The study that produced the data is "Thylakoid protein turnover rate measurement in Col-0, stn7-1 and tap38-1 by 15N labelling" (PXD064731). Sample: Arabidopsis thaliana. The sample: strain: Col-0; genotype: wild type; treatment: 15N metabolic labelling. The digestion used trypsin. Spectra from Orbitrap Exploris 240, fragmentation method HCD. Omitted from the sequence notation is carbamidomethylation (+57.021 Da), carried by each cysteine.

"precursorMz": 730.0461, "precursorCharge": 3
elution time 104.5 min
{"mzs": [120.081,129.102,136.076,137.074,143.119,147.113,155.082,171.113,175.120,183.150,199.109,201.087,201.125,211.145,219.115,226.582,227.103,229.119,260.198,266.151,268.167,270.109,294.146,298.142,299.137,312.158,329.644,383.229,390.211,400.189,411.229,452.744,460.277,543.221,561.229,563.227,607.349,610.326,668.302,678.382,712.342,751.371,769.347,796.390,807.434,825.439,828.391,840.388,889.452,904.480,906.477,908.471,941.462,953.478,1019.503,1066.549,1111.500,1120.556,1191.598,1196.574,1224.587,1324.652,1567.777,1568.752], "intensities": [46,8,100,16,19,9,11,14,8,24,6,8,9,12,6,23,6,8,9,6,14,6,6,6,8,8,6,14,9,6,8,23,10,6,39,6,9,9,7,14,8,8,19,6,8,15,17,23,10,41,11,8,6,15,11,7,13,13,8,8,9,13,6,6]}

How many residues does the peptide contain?
Number of residues: 20.

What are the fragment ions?
175.120 (y1+ +R); 390.211 (y3+ +SQ); 668.302 (y5+ +YD); 769.347 (y6+ +T); 840.388 (y7+ +A); 953.478 (y8+ +L); 1066.549 (y9+ +L); 1324.652 (y11+ +EE); 1567.777 (y14+ +GSV); 889.452 (y16++ +PL); 312.158 (b3+ +(pyro)-QSL); 411.229 (b4+ +V); 678.382 (b7+ +PLG); 294.146 (b3-H2O+); 383.229 (a4+); 268.167 (int PLG); 136.076 (imm. Y)

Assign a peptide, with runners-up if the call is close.
(pyro)-QSLVPLGSVEELLATYDSQR
How sure: 0.99
Likely also present: VAGDGPLGESEDLLYPGGSFDPLGLATDPEAFAELK (5+, m/z 730.36): 147.113 (y1+); 171.113 (b2+); 260.198 (y2+); 460.277 (y4+); 607.349 (y5+); 610.326 (b7+); 796.390 (b9+); 904.480 (y8+); 1019.503 (y9+); 1120.556 (y10+); 1191.598 (y11+)